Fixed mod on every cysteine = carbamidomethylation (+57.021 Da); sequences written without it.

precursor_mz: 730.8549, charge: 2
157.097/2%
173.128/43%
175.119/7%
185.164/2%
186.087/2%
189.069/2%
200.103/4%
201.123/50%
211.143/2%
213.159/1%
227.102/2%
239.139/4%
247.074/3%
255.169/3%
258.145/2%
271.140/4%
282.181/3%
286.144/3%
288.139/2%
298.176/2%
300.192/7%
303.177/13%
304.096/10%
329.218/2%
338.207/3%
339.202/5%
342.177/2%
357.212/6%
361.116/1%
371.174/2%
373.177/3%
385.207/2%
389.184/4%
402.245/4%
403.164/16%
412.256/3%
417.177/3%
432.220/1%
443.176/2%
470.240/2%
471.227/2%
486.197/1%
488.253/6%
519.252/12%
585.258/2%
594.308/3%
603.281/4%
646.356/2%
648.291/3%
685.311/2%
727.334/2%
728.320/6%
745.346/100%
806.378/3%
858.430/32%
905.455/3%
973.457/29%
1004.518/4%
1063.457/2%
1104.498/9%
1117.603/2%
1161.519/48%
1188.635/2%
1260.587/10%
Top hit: SLVGMDIPESEQR
Confidence: 99%
Modified residues: none
Elemental formula: C60H101N17O23S
Theoretical neutral mass: 1459.6977 Da
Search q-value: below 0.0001
Peak identities:
* 157.097 = int. VG
* 173.128 = a2
* 175.119 = y1
* 185.164 = int. LV-CO
* 189.069 = int. GM
* 201.123 = b2
* 211.143 = int. IP
* 213.159 = int. LV
* 227.102 = int. PE
* 247.074 = int. MD
* 282.181 = b3-H2O
* 288.139 = int. VGM
* 300.192 = b3
* 303.177 = y2
* 304.096 = int. GMD
* 329.218 = a4
* 339.202 = b4-H2O
* 357.212 = b4
* 373.177 = y6^2
* 403.164 = int. VGMD
* 417.177 = int. GMDI
* 432.220 = y3
* 443.176 = int. PESE
* 470.240 = b5-H2O
* 488.253 = b5
* 519.252 = y4
* 603.281 = b6
* 648.291 = y5
* 727.334 = y6-H2O
* 728.320 = y6-NH3
* 745.346 = y6
* 858.430 = y7
* 973.457 = y8
* 1104.498 = y9
* 1161.519 = y10
* 1260.587 = y11

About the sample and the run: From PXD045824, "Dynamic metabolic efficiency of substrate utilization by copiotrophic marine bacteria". Species in the dataset: Alteromonas macleodii and Ruegeria pomeroyi DSS-3. Conditions of this sample: strain: DSS-3; material: cells; medium: acetate. The peptides come from proteins digested with trypsin. Measured on Orbitrap Fusion.